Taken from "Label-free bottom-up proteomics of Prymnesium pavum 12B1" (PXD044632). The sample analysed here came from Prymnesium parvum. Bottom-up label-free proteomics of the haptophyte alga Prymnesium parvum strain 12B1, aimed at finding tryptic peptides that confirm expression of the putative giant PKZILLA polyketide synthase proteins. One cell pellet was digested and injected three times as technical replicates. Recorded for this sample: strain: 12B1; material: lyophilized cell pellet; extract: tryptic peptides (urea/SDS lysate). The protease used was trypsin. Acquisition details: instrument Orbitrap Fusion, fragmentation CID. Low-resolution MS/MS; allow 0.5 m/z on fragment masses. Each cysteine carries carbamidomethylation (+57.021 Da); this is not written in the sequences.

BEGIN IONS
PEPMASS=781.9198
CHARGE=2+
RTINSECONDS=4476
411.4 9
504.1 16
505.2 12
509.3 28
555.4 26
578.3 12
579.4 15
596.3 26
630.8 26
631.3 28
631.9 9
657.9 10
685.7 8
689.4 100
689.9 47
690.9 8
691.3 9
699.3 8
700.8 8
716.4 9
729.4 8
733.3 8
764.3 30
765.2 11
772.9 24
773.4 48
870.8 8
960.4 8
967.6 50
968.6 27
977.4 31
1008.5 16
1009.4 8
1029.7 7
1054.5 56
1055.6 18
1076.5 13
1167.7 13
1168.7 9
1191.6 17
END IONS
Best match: NAPILSPADEPPLTK
Est. probability: 99%
Modifications: none | Chemical formula: C70H115N17O23 | Monoisotopic mass: 1561.8352 Da | Precursor error: -6.5 ppm | Intensity explained: 57% | Bond coverage: 6 of 14 | Protein match: CRAL-TRIO domain-containing protein (AB1Y20_015182, A0AB34K009) | Position in protein: 605-619 | Protein's organism: Prymnesium parvum
Marked peaks:
689.4  y(13)++
1054.5  y(10)
967.6  y(9)
764.3  b(8)
509.3  b(5)
968.6  y(9) isotope
596.3  b(6)
555.4  y(5)
772.9  parent-H2O++
1055.6  y(10) isotope
1008.5  b(10)
579.4  b(6)-NH3
1167.7  y(11)
578.3  b(6)-H2O
765.2  b(8) isotope
1168.7  y(11) isotope
1009.4  b(10) isotope